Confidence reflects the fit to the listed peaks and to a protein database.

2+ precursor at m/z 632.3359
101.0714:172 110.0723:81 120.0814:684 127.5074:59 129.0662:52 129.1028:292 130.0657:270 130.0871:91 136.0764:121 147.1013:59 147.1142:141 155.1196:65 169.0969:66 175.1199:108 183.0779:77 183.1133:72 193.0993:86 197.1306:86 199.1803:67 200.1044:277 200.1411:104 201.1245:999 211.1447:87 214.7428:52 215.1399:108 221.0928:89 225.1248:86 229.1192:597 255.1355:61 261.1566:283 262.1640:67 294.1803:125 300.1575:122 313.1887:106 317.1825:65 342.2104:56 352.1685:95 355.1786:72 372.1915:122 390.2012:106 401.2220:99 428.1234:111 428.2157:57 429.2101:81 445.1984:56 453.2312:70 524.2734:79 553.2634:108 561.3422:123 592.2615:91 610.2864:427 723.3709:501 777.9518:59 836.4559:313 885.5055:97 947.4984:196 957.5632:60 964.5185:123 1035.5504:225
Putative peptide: N[+0.9840]LAQLLGYENK - 0.98
Mods: deamidation on N1
Molecular formula: C56H90N14O19
Calculated mass: 1262.6507 Da
Mass error: +5.2 ppm
Intensity explained: 61%
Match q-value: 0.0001
Protein match: Citrate synthase, mitochondrial (CIT1, P00890)
Protein positions: 250-260
Neutral mass: 1262.657 Da
Order taken from the database: N1-L2
Fragment matches:
147.11	y(1)
261.16	y(2)
390.20	y(3)
553.26	y(4)
610.29	y(5)
723.37	y(6)
836.46	y(7)
964.52	y(8)
1035.55	y(9)
229.12	b(2)
300.16	b(3)
428.22	b(4)
129.10	y(1)-H2O
130.09	y(1)-NH3
372.19	y(3)-H2O
947.50	y(8)-NH3
524.27	b(5)-NH3
201.12	a(2)
193.10	int(GY-CO)
200.10	int(AQ)
221.09	int(GY)
313.19	int(LAQ)
101.07	Imm-Q
136.08	Imm-Y

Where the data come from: Source species: Saccharomyces cerevisiae. Sample details: material: mitochondria; genotype: wild type; method: Orbitrap Exploris 480, DDA positive mode. Proteolysis: trypsin. Peptide fragmentation: HCD.